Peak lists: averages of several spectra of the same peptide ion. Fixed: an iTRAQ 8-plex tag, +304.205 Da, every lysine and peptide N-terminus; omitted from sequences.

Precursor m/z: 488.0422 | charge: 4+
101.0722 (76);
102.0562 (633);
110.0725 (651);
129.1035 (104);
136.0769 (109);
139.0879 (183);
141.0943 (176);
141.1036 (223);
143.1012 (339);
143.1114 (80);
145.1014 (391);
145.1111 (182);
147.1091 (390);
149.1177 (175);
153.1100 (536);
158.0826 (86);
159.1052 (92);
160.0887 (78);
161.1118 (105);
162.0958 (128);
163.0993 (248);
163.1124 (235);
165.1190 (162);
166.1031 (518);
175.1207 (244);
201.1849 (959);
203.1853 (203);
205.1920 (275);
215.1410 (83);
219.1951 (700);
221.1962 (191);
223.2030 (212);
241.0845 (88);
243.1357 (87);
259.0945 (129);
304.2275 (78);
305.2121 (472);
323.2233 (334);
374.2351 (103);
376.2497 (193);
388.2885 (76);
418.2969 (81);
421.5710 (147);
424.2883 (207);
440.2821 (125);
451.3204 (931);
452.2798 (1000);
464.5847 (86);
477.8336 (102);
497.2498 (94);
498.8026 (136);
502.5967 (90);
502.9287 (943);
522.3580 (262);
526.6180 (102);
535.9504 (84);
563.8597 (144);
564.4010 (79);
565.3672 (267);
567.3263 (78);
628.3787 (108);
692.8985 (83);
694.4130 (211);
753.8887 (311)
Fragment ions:
| m/z | ion |
|---|---|
| 102.0562 | imm(E) |
| 305.2121 | tag ion |
| 424.2883 | a1 |
| 451.3204 | y1 |
| 452.2798 | b1 |
| 477.8336 | y3^2+ |
| 522.3580 | y2 |
| 563.8597 | y5^2+ |
| 565.3672 | b2 |
| 628.3787 | y6^2+ |
| 692.8985 | y7^2+ |
| 694.4130 | b3 |
Assignment: FLEEGDKAK
P(correct): 0.99
Close rivals: none in contention
PTMs: only the fixed ones | Elemental formula: C67[13C]21H145N20[15N]3O25 | Monoisotopic mass: 1948.1398 Da

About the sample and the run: Sampled organism(s): Escherichia coli. Fragmentation by HCD.